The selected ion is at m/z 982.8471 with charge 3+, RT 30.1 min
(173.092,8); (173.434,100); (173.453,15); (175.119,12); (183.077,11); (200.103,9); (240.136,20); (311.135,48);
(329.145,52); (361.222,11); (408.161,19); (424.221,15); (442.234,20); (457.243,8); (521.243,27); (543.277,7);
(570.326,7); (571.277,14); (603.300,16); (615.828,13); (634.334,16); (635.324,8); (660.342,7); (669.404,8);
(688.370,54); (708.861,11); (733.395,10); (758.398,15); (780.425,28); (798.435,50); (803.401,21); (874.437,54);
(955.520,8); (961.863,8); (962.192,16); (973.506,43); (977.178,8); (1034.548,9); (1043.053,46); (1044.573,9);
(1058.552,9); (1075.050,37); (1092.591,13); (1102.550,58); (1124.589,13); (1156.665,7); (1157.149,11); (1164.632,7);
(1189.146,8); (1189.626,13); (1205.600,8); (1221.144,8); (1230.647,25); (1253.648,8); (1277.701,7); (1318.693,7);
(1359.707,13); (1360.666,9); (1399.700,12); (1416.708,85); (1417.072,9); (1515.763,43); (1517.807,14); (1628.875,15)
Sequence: EAQLEKVPYM[Oxidation]LIVGEKEVADNNVSVR, almost certain
Mods: oxidation on M10
Intensity explained: 74%
Bonds covered: 19 of 25
Protein: Threonine--tRNA ligase (thrS, Q189B8)
Organism: Clostridioides difficile
Peak annotations: 173.092 = a2 | 175.119 = y1 | 183.077 = b2-H2O | 200.103 = AQ internal | 311.135 = b3-H2O | 329.145 = b3 | 361.222 = y3 | 408.161 = PYM[Oxidation] internal | 424.221 = b4-H2O | 442.234 = b4 | 521.243 = PYM[Oxidation]L internal | 543.277 = a5 | 571.277 = b5 | 603.300 = b10++ | 615.828 = y11++ | 688.370 = y6 | 708.861 = y13++ | 733.395 = PYM[Oxidation]LIV internal | 758.398 = y14++ | 780.425 = b7-H2O | 798.435 = b7 | 803.401 = y7 | 874.437 = y8 | 973.506 = y9 | 977.178 = precursor-NH3+++ | 1043.053 = y19-CH4SO++ | 1058.552 = b9 | 1075.050 = y19++ | 1092.591 = y20-CH4SO++ | 1102.550 = y10 | 1124.589 = y20++ | 1205.600 = b10 | 1230.647 = y11 | 1318.693 = b11 | 1359.707 = y12 | 1399.700 = y13-NH3 | 1416.708 = y13 | 1515.763 = y14 | 1628.875 = y15

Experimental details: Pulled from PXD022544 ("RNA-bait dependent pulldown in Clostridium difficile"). The sample is from Clostridioides difficile 630. Recorded for this sample: strain: 630; material: cell lysate; extract: RNA-bait pull-down eluate (streptavidin beads). The protease used was trypsin. Measured on Orbitrap Fusion (HCD).